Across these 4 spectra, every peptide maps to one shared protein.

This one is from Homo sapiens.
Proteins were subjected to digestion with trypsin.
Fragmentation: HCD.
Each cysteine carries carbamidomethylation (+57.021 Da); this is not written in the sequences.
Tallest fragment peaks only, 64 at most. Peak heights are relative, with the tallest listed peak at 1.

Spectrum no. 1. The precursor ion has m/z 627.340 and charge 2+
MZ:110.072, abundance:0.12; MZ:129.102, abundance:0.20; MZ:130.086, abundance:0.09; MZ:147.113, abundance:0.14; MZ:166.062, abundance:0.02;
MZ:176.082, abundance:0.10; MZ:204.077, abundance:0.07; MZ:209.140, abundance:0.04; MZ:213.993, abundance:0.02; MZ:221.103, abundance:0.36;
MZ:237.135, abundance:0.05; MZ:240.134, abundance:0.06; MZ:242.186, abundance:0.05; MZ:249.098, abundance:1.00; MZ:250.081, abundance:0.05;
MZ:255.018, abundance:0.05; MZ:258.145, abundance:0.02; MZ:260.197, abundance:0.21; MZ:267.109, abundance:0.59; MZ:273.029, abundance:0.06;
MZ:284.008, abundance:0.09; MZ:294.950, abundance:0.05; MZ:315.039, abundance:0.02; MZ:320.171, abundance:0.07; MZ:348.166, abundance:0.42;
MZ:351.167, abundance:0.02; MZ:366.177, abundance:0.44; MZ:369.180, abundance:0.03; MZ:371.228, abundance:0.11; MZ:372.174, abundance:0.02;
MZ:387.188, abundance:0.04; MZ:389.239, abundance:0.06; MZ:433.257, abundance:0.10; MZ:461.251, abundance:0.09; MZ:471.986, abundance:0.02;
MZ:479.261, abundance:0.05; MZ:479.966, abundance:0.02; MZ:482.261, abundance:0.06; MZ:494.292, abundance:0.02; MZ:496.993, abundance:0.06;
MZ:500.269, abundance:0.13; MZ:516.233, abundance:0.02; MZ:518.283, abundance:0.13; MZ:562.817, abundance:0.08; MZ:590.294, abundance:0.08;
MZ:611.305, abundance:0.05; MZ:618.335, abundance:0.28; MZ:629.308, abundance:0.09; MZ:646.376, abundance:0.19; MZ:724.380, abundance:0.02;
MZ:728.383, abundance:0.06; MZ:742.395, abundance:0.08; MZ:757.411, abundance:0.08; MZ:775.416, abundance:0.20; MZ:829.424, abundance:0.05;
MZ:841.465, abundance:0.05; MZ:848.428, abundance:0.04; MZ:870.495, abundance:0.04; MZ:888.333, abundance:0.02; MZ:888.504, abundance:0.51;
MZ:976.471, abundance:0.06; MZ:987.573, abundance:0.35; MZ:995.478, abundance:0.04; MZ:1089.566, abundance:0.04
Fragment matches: 110.07: imm H | 129.10: y1-18 | 130.09: y1-17 | 147.11: y1 | 209.14: int(HV-28) | 237.14: int(HV) | 240.13: int(EK-18) | 242.19: y2-18 | 249.10: b2-18 | 258.15: int(EK) | 260.20: y2 | 267.11: b2 | 348.17: b3-18 | 366.18: b3 | 371.23: y3-18 | 372.17: int(EEL) | 387.19: int(EKE) | 389.24: y3 | 461.25: b4-18 | 479.26: b4 | 494.29: y8^2+ | 500.27: y4-18 | 516.23: int(EKEE) | 518.28: y4 | 562.82: y9^2+ | 590.29: b5-18 | 618.34: p-18^2+ | 646.38: y5 | 757.41: y6-18 | 775.42: y6 | 870.50: y7-18 | 888.50: y7 | 976.47: b8-18 | 987.57: y8 | 1089.57: b9-18
Suggested sequence: EHVIEKEELK
Conf.: confident, 99%

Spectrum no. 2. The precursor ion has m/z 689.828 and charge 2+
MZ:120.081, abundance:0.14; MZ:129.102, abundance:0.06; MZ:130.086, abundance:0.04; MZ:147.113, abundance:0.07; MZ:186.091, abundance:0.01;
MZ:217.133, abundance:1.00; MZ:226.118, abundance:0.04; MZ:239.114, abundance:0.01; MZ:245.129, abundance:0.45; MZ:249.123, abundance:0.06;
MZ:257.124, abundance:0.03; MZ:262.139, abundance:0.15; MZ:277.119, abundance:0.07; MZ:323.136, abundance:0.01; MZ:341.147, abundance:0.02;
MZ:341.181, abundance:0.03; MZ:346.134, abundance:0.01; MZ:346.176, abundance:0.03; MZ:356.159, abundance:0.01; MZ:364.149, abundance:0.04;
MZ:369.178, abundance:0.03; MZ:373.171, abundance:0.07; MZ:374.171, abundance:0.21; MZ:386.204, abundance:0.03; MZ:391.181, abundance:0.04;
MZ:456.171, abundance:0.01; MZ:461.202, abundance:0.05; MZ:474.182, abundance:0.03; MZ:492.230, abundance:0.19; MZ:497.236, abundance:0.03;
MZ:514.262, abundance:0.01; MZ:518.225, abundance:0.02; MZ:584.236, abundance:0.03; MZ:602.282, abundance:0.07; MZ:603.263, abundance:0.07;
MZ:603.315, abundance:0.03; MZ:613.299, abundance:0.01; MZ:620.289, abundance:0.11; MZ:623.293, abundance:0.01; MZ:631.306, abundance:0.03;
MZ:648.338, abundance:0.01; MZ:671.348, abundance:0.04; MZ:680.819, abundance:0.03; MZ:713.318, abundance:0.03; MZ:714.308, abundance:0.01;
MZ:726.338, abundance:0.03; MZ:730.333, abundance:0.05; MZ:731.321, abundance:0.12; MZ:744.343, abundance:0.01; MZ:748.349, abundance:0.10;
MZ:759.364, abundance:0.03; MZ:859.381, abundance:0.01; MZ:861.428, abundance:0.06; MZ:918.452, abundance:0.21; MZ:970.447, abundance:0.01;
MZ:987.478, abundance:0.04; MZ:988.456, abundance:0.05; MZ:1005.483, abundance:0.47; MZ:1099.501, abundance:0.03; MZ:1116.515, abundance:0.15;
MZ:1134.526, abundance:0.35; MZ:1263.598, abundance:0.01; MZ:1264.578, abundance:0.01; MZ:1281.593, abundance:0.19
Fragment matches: 120.08: imm F | 129.10: y1-18 | 130.09: y1-17 | 147.11: y1 | 217.13: a2 | 245.13: b2 | 249.12: int(FE-28) | 257.12: int(QQ) | 262.14: y2 | 277.12: int(FE) | 346.18: a3 | 356.16: b3-18 | 364.15: int(FES) | 373.17: y3-18 | 374.17: b3 | 386.20: int(SGLQ) | 391.18: y3 | 461.20: b4 | 474.18: int(QTED) | 492.23: y4 | 518.23: b5 | 602.28: y5-18 | 603.26: y5-17 | 603.32: a6 | 613.30: b6-18 | 620.29: y5 | 631.31: b6 | 680.82: p-18^2+ | 730.33: y6-18 | 731.32: y6-17 | 748.35: y6 | 759.36: b7 | 861.43: y7 | 918.45: y8 | 987.48: y9-18 | 1005.48: y9 | 1099.50: b10-18 | 1116.52: y10-18 | 1134.53: y10 | 1263.60: y11-18 | 1264.58: y11-17 | 1281.59: y11
Suggested sequence: PFESGLQQTEDK
Conf.: confident, 99%

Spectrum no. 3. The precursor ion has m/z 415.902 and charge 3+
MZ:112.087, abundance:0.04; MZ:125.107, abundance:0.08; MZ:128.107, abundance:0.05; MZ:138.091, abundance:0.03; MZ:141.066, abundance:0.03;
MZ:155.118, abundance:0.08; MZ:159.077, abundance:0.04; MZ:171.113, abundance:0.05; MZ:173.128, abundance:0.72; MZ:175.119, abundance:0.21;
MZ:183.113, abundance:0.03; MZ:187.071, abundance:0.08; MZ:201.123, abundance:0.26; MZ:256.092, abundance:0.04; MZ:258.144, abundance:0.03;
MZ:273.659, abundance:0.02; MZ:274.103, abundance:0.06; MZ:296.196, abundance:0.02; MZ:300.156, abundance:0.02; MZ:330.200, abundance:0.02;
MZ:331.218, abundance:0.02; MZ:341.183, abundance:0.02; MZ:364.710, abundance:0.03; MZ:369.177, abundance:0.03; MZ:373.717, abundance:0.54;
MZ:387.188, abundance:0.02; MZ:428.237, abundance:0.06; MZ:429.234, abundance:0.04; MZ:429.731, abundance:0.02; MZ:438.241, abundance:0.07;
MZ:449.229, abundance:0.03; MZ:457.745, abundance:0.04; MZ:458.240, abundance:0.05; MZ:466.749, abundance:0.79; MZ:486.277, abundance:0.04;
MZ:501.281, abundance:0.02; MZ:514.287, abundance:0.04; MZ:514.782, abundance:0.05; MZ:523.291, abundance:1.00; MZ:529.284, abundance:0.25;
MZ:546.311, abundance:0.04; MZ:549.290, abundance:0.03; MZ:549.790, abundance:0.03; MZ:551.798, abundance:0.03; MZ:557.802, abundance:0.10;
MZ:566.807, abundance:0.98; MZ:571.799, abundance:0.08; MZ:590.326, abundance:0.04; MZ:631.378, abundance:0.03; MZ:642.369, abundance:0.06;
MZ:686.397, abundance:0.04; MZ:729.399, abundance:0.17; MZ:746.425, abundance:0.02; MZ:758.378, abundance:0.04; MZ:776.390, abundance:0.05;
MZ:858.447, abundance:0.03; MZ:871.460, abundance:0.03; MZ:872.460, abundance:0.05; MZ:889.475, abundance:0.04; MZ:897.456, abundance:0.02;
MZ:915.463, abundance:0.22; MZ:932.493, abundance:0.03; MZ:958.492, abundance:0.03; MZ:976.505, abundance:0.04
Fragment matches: 112.09: imm R-17 | 159.08: int(GE-28) | 171.11: int(IG) | 173.13: a2 | 175.12: y1 | 183.11: b2-18 | 187.07: int(GE) | 201.12: b2 | 256.09: int(GES-18) | 258.14: int(SIG) | 273.66: y4^2+ | 274.10: int(GES) | 296.20: b3-18 | 300.16: int(IGE) | 330.20: y5^2+ | 331.22: y2 | 364.71: y6-18^2+ | 373.72: y6^2+ | 387.19: int(SIGE) | 428.24: y3-17 | 429.23: y7-18^2+ | 438.24: y7^2+ | 457.75: y8-18^2+ | 458.24: y8-17^2+ | 466.75: y8^2+ | 514.29: y9-18^2+ | 514.78: y9-17^2+ | 523.29: y9^2+ | 529.28: y4-17 | 546.31: y4 | 557.80: y10-18^2+ | 566.81: y10^2+ | 642.37: y5-17 | 729.40: y6-17 | 746.43: y6 | 858.45: y7-17 | 932.49: y8
Suggested sequence: LSIGESITNRR
Conf.: confident, 99%

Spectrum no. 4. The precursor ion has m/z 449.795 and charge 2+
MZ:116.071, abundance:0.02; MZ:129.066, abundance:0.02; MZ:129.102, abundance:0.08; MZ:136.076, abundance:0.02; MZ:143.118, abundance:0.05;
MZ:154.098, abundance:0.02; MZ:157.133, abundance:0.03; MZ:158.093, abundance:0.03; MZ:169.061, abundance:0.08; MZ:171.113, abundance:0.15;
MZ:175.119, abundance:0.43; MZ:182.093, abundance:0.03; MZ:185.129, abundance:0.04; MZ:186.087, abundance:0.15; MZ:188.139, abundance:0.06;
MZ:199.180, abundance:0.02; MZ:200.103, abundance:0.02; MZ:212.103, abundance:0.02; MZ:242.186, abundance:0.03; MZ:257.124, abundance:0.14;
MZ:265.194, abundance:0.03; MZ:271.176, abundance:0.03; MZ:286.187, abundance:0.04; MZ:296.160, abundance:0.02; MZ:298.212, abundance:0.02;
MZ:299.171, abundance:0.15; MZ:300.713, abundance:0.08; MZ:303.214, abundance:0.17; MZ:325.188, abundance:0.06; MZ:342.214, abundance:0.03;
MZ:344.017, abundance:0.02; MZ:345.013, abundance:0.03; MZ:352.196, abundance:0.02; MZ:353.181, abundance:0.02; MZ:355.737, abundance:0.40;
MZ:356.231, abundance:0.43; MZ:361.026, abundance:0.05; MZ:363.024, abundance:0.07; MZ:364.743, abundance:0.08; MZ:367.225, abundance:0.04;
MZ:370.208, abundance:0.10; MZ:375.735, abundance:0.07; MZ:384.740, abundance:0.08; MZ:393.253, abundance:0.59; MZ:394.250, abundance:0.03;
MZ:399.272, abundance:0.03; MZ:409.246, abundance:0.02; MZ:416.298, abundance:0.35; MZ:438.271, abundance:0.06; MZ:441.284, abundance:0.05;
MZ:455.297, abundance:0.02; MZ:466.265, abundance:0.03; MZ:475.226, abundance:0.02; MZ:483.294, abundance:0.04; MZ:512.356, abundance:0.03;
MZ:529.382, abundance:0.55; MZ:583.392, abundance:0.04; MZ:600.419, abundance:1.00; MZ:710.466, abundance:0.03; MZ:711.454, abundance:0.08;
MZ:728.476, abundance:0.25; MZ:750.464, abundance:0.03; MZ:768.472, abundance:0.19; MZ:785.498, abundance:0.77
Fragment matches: 143.12: a2 | 157.13: int(AL-28) | 158.09: y1-17 | 171.11: b2 | 175.12: y1 | 185.13: int(AL) | 186.09: int(GQ) | 200.10: int(QA) | 242.19: int(LK) | 257.12: int(GQA) | 265.19: y4^2+ | 271.18: a3 | 286.19: y2-17 | 298.21: int(ALL) | 299.17: b3 | 300.71: y5^2+ | 303.21: y2 | 342.21: a4 | 352.20: b4-18 | 353.18: b4-17 | 356.23: y6-17^2+ | 364.74: y6^2+ | 370.21: b4 | 384.74: y7-17^2+ | 393.25: y7^2+ | 399.27: y3-17 | 416.30: y3 | 441.28: p-17^2+ | 455.30: a5 | 466.27: b5-17 | 483.29: b5 | 512.36: y4-17 | 529.38: y4 | 583.39: y5-17 | 600.42: y5 | 711.45: y6-17 | 728.48: y6 | 768.47: y7-17 | 785.50: y7
Suggested sequence: IGQALLKR
Conf.: confident, 99%

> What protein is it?
Trafficking kinesin-binding protein 2 (TRAK2, O60296).

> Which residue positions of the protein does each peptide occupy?
IGQALLKR (132-139), EHVIEKEELK (300-309), PFESGLQQTEDK (441-452), LSIGESITNRR (719-729).

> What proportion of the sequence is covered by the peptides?
4% (41 of 914 residues).